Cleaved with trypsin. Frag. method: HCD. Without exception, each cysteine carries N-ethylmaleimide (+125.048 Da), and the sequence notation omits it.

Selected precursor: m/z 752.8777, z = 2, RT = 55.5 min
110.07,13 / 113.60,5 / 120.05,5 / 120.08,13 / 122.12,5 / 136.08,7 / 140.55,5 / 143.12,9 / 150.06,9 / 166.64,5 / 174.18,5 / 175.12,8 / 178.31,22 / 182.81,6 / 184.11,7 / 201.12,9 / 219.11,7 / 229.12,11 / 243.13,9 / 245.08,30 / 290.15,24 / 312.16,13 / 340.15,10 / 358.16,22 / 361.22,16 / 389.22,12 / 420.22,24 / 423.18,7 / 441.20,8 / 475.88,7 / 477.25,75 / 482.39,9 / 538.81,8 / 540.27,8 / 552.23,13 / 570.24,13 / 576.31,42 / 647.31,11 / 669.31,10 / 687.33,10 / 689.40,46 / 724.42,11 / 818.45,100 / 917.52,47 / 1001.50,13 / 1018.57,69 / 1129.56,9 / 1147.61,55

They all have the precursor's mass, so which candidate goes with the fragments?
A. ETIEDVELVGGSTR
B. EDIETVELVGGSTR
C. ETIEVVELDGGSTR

B, EDIETVELVGGSTR. Matched b and y ions: 8 for A, 12 for B and 3 for C.

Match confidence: 99%
Peak labels:
818.45  y8
477.25  y5
1018.57  y10
1147.61  y11
917.52  y9
689.40  y7
576.31  y6
245.08  b2
420.22  y4
358.16  b3
570.24  b5-H2O
229.12  internal DI
669.31  b6-H2O
340.15  b3-H2O
687.33  b6
175.12  y1